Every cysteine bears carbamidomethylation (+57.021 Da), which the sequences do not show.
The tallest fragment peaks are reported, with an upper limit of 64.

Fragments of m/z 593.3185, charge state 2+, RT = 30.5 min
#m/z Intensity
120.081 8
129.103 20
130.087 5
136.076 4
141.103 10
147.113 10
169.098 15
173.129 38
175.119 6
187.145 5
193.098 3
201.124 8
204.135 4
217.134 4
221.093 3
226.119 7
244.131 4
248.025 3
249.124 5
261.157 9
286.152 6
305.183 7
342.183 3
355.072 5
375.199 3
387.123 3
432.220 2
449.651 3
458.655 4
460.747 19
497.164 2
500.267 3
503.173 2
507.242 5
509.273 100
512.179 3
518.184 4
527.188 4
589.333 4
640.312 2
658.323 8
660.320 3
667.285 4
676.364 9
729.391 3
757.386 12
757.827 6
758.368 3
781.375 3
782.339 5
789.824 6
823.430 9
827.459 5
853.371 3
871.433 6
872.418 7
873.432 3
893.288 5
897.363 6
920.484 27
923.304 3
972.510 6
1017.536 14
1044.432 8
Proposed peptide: PAPPFSGTAVNK
Confidence: confident
Next best: none close
Chemical formula: C54H84N14O16 | Theoretical neutral mass: 1184.6190 Da | Precursor mass error: +2.9 ppm | Share of listed intensity explained: 52% | Precursor neutral mass: 1184.622 Da
What each peak is:
120.081: immonium F
129.103: y1-H2O
130.087: y1-NH3
141.103: a2
147.113: y1
169.098: b2
244.131: y2-NH3
261.157: y2
342.183: internal PPF
460.747: y9++
500.267: y10-H2O++
509.273: y10++
589.333: y6
676.364: y7
823.430: y8
920.484: y9
1017.536: y10

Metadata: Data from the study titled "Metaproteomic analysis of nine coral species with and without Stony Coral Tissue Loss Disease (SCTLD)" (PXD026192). Experimental condition: organism: Pseudodiploria clivosa; material: coral nubbin (tissue with skeleton). The proteins were cleaved with trypsin. The measurements were made on Orbitrap Fusion Lumos.